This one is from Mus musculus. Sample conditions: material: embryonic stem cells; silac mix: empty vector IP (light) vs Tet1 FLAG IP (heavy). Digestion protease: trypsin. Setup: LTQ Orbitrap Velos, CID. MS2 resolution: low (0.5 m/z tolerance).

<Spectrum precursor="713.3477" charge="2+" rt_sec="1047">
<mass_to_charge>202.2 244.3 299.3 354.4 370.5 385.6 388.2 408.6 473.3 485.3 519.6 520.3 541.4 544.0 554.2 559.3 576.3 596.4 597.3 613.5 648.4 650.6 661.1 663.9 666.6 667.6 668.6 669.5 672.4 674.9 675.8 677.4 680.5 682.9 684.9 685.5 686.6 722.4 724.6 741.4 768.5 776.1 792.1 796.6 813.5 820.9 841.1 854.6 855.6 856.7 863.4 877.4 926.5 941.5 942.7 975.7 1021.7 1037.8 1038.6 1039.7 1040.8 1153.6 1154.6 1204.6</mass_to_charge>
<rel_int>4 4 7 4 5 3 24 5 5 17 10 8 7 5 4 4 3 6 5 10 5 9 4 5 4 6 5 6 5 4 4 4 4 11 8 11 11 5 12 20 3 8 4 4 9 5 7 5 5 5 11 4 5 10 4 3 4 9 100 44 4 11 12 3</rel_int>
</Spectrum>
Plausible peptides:
1. SGGADPSLQQGEGSK[Label:13C(6)15N(2)] | 99%
Modified residues: a heavy SILAC label on K15
Calculated monoisotopic mass: 1424.6623 Da
Error: +13.0 ppm
Matched intensity: 50%
Backbone bonds with an ion: 7 of 14
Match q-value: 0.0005
Neutral mass: 1424.681 Da
Order not fixed by the main ion series: S1-G3, P6-S7, Q10-E12, G13-K15
Assigned peaks: 202.2 (b3); 299.3 (y3); 388.2 (b5); 485.3 (b6 or y5); 554.2 (b7-H2O); 596.4 (y6-NH3); 613.5 (y6); 685.5 (b8); 741.4 (y7); 813.5 (b9); 854.6 (y8); 941.5 (b10 or y9); 1038.6 (y10); 1039.7 (y10 isotope); 1153.6 (y11)